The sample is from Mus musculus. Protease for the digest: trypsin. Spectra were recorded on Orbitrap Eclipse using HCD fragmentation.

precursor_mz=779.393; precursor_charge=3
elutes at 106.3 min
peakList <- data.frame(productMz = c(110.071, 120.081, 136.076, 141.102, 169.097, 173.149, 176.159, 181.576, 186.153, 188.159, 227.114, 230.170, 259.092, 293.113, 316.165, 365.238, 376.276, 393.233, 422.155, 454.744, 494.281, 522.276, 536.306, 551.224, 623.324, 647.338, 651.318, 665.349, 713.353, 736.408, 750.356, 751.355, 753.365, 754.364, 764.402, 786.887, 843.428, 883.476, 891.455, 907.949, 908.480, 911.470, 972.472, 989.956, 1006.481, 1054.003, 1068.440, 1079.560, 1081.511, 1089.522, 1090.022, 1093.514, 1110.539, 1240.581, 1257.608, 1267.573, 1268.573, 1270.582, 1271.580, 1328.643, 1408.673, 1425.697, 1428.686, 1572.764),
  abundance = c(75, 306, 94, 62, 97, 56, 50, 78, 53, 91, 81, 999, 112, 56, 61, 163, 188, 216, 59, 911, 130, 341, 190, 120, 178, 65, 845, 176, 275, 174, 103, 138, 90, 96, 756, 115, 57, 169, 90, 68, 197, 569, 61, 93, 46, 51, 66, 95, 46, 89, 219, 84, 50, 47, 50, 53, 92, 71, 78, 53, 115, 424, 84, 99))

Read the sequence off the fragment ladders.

With a charge of 3+, the precursor at m/z 779.393 amounts to 2335.157 Da as a neutral molecule.

y series (read from the C-terminus; start 19.018, water plus a proton):
y1 376.276: +357.258 = K(+229.16)
y2 536.306: +160.030 = C(+57.02)
y3 665.349: +129.043 = E
y5 908.480: +243.131 = a gap consistent with R + S
y7 1110.539: +202.059 = a gap consistent with A + M, or D + S
y8 1257.608: +147.069 = F
y9 1328.643: +71.035 = A
y10 1425.697: +97.054 = P
y11 1572.764: +147.067 = F
Beyond the last y ion, up to the whole peptide (MH+): 763.40 = a stretch of undetermined residues

b series, read from the N-terminus, beginning at a proton (1.007):
b1 393.233: +392.226 = Y with the terminal +229.16
b2 522.276: +129.043 = E
b3 651.318: +129.042 = E
b4 764.402: +113.084 = L/I
b5 911.470: +147.068 = F
b7 1079.560: +168.090 = a gap consistent with A + P
b? 1428.686: +349.126 = a gap consistent with W + Y

From these steps alone: [TMT6plex]-YEELFPAF[gap 202.059][gap 243.131]EC[Carbamidomethyl]K[TMT6plex]. L is written for L/I.

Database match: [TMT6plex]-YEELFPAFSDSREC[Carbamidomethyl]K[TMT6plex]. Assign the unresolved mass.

SD weighs 202.059, for the gap of 202.059.
SR weighs 243.133, for the gap of 243.131.
Whole peptide: calculated 2335.156 Da, measured 2335.157.

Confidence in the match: 99%
Ion assignments: 120.081 = imm(F) | 136.076 = imm(Y) | 141.102 = int(PA-CO) | 169.097 = int(PA) | 230.170 = tag ion | 259.092 = int(EE) | 316.165 = int(FPA) | 365.238 = a(1) | 376.276 = y(1) | 393.233 = b(1) | 454.744 = y(5)²⁺ | 494.281 = a(2) | 522.276 = b(2) | 536.306 = y(2) | 623.324 = a(3) | 647.338 = y(3)-H2O | 651.318 = b(3) | 665.349 = y(3) | 713.353 = y(10)²⁺ | 736.408 = a(4) | 764.402 = b(4) | 786.887 = y(11)²⁺ | 843.428 = y(12)²⁺ | 883.476 = a(5) | 891.455 = y(5)-NH3 | 907.949 = y(13)²⁺ | 908.480 = y(5) | 911.470 = b(5) | 972.472 = y(14)²⁺ | 1006.481 = y(6)-NH3 | 1079.560 = b(7) | 1093.514 = y(7)-NH3 | 1110.539 = y(7) | 1240.581 = y(8)-NH3 | 1257.608 = y(8) | 1328.643 = y(9) | 1408.673 = y(10)-NH3 | 1425.697 = y(10) | 1428.686 = b(10) | 1572.764 = y(11)